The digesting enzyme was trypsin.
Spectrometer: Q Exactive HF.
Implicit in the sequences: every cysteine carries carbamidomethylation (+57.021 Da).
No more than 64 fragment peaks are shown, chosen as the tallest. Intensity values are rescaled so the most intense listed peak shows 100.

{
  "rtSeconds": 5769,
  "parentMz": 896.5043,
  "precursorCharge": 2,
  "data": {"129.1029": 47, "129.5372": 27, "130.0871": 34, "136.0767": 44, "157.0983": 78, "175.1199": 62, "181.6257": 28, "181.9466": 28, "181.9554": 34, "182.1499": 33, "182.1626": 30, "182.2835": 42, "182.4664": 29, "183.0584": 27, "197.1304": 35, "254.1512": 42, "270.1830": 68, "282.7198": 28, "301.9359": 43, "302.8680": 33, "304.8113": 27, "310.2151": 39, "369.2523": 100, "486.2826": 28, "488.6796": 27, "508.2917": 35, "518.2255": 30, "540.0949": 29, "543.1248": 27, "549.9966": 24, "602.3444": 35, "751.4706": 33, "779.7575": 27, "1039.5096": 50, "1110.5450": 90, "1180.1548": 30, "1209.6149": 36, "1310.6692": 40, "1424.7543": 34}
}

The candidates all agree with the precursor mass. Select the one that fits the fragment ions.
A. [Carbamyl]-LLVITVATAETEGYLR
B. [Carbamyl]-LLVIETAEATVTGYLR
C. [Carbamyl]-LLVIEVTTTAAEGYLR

Answer: A ([Carbamyl]-LLVITVATAETEGYLR). Ion types: b and y; matched: 9 for A, 6 for B and 6 for C.

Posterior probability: 85%
Fragment matches:
129.1029 → a1
136.0767 → Imm-Y
157.0983 → b1
175.1199 → y1
270.1830 → b2
369.2523 → b3
508.2917 → y4
1039.5096 → y9
1110.5450 → y10
1209.6149 → y11
1310.6692 → y12